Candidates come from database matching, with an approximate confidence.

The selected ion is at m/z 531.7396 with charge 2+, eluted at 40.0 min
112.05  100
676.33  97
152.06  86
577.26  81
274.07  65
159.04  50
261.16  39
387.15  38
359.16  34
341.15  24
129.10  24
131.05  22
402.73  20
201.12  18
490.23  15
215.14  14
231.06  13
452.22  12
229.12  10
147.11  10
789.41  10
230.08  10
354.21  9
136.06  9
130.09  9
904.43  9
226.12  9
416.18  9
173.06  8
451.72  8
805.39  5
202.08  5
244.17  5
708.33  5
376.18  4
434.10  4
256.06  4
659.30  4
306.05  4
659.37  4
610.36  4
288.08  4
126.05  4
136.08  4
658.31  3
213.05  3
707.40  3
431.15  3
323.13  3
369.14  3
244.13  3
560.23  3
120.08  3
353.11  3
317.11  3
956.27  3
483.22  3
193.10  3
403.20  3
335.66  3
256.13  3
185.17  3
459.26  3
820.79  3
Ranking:
  [Carbamyl]-DDIVSNDNK	0.99
Modified residues: carbamylation on the N-terminus
Calculated mass: 1061.4625 Da
Error: +2.0 ppm
Matched intensity: 60%
Cleavages seen: 8 of 8
From protein: Neprilysin (MME, P08473)
Position in protein: 484-492
Organism: Homo sapiens
What each peak is:
| m/z | ion |
|---|---|
| 129.10 | y1-H2O |
| 130.09 | y1-NH3 |
| 131.05 | a1 |
| 147.11 | y1 |
| 159.04 | b1 |
| 201.12 | internal-DI-CO |
| 202.08 | internal-SN |
| 229.12 | internal-DI |
| 230.08 | internal-ND |
| 244.13 | y2-NH3 |
| 256.06 | b2-H2O |
| 261.16 | y2 |
| 274.07 | b2 |
| 317.11 | internal-SND |
| 359.16 | a3 |
| 369.14 | b3-H2O |
| 376.18 | y3 |
| 387.15 | b3 |
| 416.18 | internal-VSND |
| 431.15 | internal-SNDN |
| 490.23 | y4 |
| 560.23 | y5-NH3 |
| 577.26 | y5 |
| 658.31 | y6-H2O |
| 659.30 | y6-NH3 |
| 676.33 | y6 |
| 789.41 | y7 |
| 904.43 | y8 |

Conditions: The sample comes from Homo sapiens. Ion dissociation was performed by HCD.